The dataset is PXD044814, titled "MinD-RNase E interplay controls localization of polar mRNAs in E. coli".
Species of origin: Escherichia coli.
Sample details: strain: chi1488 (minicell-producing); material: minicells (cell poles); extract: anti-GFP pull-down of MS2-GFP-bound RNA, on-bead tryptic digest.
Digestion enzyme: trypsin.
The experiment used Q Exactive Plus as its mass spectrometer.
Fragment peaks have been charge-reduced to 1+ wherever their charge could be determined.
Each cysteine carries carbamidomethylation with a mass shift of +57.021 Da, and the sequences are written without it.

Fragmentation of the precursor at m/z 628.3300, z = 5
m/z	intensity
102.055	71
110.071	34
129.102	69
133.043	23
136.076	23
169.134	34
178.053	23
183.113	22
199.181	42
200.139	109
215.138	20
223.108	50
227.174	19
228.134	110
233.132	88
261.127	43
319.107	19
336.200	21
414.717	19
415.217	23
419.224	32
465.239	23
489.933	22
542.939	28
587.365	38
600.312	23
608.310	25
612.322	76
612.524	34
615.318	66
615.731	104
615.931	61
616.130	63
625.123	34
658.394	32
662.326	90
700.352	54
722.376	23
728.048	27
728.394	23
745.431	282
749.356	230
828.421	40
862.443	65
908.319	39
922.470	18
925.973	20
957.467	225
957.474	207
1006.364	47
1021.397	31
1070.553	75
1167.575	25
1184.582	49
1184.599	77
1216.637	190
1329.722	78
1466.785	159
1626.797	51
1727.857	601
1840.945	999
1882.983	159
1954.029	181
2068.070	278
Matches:
* M[Oxidation]LNKPVEELNIITCHLGNGGSVSAIRNGK | 99%
Chemical formula: C132H225N41O43S2; Calculated mass: 3136.6121 Da; Backbone bonds with an ion: 15 of 28; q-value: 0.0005; Protein match: Acetate kinase (ackA, P0A6A5); Residues: 196-224
What each peak is:
mz,ion
102.055,immonium E
110.071,immonium H
129.102,y1-H2O
133.043,immonium C(cam)
199.181,int II-CO
200.139,int LN-CO
215.138,int IT
227.174,int II
228.134,int LN
233.132,a2
261.127,b2
414.717,b7 2+
542.939,y16 3+
587.365,y5
600.312,b5
658.394,y6
728.394,y7-NH3
745.431,y7
828.421,b7
957.474,b8
1070.553,b9
1167.575,b10-NH3
1184.599,b10
1216.637,y13
1329.722,y14
1466.785,y15
1626.797,y16
1727.857,y17
1840.945,y18
1954.029,y19
2068.070,y20